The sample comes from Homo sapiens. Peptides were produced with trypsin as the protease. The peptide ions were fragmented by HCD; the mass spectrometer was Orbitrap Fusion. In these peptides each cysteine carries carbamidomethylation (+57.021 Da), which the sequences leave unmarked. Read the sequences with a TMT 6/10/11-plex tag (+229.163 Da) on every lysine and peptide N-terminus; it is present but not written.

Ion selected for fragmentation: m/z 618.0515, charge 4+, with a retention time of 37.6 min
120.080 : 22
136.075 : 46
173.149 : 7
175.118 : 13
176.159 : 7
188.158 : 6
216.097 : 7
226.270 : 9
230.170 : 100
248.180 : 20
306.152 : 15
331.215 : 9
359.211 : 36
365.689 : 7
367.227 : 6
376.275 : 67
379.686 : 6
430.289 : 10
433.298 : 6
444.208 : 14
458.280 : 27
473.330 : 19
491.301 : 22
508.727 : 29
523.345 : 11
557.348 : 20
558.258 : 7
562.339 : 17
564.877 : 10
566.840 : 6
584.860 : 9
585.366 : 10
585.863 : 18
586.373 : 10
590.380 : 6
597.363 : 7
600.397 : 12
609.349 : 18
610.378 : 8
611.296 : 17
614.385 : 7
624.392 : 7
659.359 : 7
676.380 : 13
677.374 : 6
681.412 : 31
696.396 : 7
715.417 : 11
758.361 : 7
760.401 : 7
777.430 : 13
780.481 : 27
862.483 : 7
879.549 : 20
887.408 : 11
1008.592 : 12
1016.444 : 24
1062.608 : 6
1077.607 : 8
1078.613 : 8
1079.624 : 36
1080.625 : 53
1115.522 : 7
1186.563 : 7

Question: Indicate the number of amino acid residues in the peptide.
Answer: The peptide has 17 residues.

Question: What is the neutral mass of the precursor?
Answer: 2468.177 Da, calculated as (m/z − 1.00728) × 4.

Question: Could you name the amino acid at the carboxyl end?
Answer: K, lysine.

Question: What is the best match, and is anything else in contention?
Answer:
#1 HEDFEEVAQNTYTNADK | firm

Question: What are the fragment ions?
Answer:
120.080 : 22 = imm(F)
136.075 : 46 = imm(Y)
173.149 : 7 = none
175.118 : 13 = none
176.159 : 7 = none
188.158 : 6 = none
216.097 : 7 = none
226.270 : 9 = none
230.170 : 100 = intact tag
248.180 : 20 = none
306.152 : 15 = b(3)^2
331.215 : 9 = none
359.211 : 36 = none
365.689 : 7 = none
367.227 : 6 = b(1)
376.275 : 67 = y(1)
379.686 : 6 = b(4)^2
430.289 : 10 = none
433.298 : 6 = none
444.208 : 14 = b(5)^2
458.280 : 27 = none
473.330 : 19 = none
491.301 : 22 = y(2)
508.727 : 29 = b(6)^2
523.345 : 11 = none
557.348 : 20 = none
558.258 : 7 = b(7)^2
562.339 : 17 = y(3)
564.877 : 10 = none
566.840 : 6 = none
584.860 : 9 = none
585.366 : 10 = none
585.863 : 18 = none
586.373 : 10 = none
590.380 : 6 = none
597.363 : 7 = none
600.397 : 12 = none
609.349 : 18 = none
610.378 : 8 = none
611.296 : 17 = b(3)
614.385 : 7 = none
624.392 : 7 = none
659.359 : 7 = y(4)-NH3
676.380 : 13 = y(4)
677.374 : 6 = none
681.412 : 31 = none
696.396 : 7 = none
715.417 : 11 = none
758.361 : 7 = b(4)
760.401 : 7 = y(5)-NH3
777.430 : 13 = y(5)
780.481 : 27 = none
862.483 : 7 = none
879.549 : 20 = none
887.408 : 11 = b(5)
1008.592 : 12 = none
1016.444 : 24 = b(6)
1062.608 : 6 = none
1077.607 : 8 = none
1078.613 : 8 = none
1079.624 : 36 = none
1080.625 : 53 = none
1115.522 : 7 = b(7)
1186.563 : 7 = b(8)

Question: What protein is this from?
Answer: Triple functional domain protein (TRIO, O75962), residues 610 to 626.

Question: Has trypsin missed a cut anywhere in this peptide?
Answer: No missed cleavages.

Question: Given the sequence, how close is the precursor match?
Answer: Calculation gives m/z 618.0538, hence an error of -3.7 ppm.